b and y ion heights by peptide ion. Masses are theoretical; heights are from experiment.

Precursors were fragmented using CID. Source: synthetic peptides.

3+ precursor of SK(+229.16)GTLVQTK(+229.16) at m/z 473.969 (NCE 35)
188.642: 2.1 [y1++]
239.165: 2.1 [y2++]
302.187: 3.1 [b4++]
303.195: 29.2 [y3++]
352.729: 20.8 [y4++]
358.729: 32.3 [b5++]
376.276: 95.8 [y1]
408.263: 64.6 [b6++]
409.271: 36.5 [y5++]
445.297: 15.6 [b2]
459.795: 37.5 [y6++]
477.323: 7.3 [y2]
488.305: 3.1 [y7++]
502.319: 4.2 [b3]
522.816: 18.8 [b8++]
603.366: 14.6 [b4]
605.382: 100.0 [y3]
704.450: 11.5 [y4]
716.450: 36.5 [b5]
815.519: 26.0 [b6]
817.534: 4.2 [y5]

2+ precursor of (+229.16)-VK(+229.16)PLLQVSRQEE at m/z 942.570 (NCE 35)
329.239: 5.1 [b1]
551.299: 1.3 [y9++]
561.263: 2.5 [y4]
569.392: 27.9 [b6++]
618.926: 15.2 [b7++]
648.295: 8.9 [y5]
662.442: 7.6 [b8++]
686.497: 46.8 [b2]
740.492: 38.0 [b9++]
747.363: 8.9 [y6]
778.454: 29.1 [y11++]
783.549: 6.3 [b3]
804.522: 13.9 [b10++]
869.043: 100.0 [b11++]
875.422: 7.6 [y7]
896.633: 12.7 [b4]
988.506: 7.6 [y8]
1009.717: 12.7 [b5]
1101.590: 2.5 [y9]
1137.776: 16.5 [b6]
1198.643: 75.9 [y10]
1236.844: 11.4 [b7]
1323.876: 3.8 [b8]
1555.901: 15.2 [y11]

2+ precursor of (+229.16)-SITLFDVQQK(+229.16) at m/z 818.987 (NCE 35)
317.202: 5.0 [b1]
376.276: 12.0 [y1]
430.286: 6.0 [b2]
504.334: 7.0 [y2]
531.334: 10.0 [b3]
604.348: 1.0 [y8++]
632.393: 9.0 [y3]
644.418: 12.0 [b4]
660.890: 3.0 [y9++]
731.461: 32.0 [y4]
791.486: 100.0 [b5]
846.488: 10.0 [y5]
906.513: 30.0 [b6]
993.557: 14.0 [y6]
1005.582: 6.0 [b7]
1106.641: 7.0 [y7]
1133.640: 4.0 [b8]
1207.688: 13.0 [y8]
1261.699: 6.0 [b9]
1320.772: 4.0 [y9]

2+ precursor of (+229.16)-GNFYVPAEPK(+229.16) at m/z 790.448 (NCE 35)
287.192: 2.0 [b1]
376.276: 8.0 [y1]
401.235: 7.0 [b2]
473.328: 100.0 [y2]
548.303: 17.0 [b3]
602.371: 6.0 [y3]
673.408: 4.0 [y4]
711.366: 74.0 [b4]
770.461: 98.0 [y5]
810.435: 79.0 [b5]
869.529: 14.0 [y6]
907.488: 2.0 [b6]
978.525: 8.0 [b7]
1032.593: 7.0 [y7]
1107.567: 45.0 [b8]
1179.661: 2.0 [y8]

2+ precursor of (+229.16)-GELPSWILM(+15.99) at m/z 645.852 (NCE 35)
279.137: 46.0 [y2]
392.221: 12.0 [y3]
416.234: 2.0 [b2]
529.318: 19.0 [b3]
578.301: 7.0 [y4]
626.371: 1.0 [b4]
713.403: 8.0 [b5]
762.385: 14.0 [y6]
899.482: 36.0 [b6]
1012.567: 100.0 [b7]
1125.651: 57.0 [b8]

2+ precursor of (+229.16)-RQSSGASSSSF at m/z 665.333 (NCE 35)
253.118: 12.9 [y2]
340.150: 1.4 [y3]
373.211: 2.9 [b5++]
386.271: 11.4 [b1]
408.730: 5.7 [b6++]
427.182: 1.4 [y4]
452.246: 15.7 [b7++]
495.762: 22.9 [b8++]
514.214: 10.0 [y5]
539.278: 57.1 [b9++]
582.794: 100.0 [b10++]
585.251: 4.3 [y6]
601.362: 10.0 [b3]
642.273: 17.1 [y7]
688.394: 2.9 [b4]
729.305: 4.3 [y8]
745.415: 5.7 [b5]
816.453: 11.4 [b6]
903.485: 5.7 [b7]
944.396: 2.9 [y10]
990.517: 7.1 [b8]
1077.549: 8.6 [b9]
1164.581: 2.9 [b10]

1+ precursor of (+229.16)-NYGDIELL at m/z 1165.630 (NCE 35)
344.213: 3.0 [b1]
507.276: 7.0 [b2]
564.298: 5.0 [b3]
679.325: 100.0 [b4]
792.409: 30.0 [b5]
921.452: 100.0 [b6]
1034.536: 82.0 [b7]

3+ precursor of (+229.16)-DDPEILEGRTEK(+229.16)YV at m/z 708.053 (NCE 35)
345.197: 7.0 [b1]
460.224: 37.0 [b2]
541.314: 15.0 [y7++]
627.830: 3.0 [b9++]
638.407: 4.0 [y3]
662.377: 1.0 [y9++]
686.319: 8.0 [b4]
718.919: 11.0 [y10++]
742.875: 3.0 [b11++]
767.450: 2.0 [y4]
783.440: 2.0 [y11++]
799.404: 5.0 [b5]
831.967: 100.0 [y12++]
868.498: 5.0 [y5]
889.480: 6.0 [y13++]
912.488: 3.0 [b6]
1041.530: 7.0 [b7]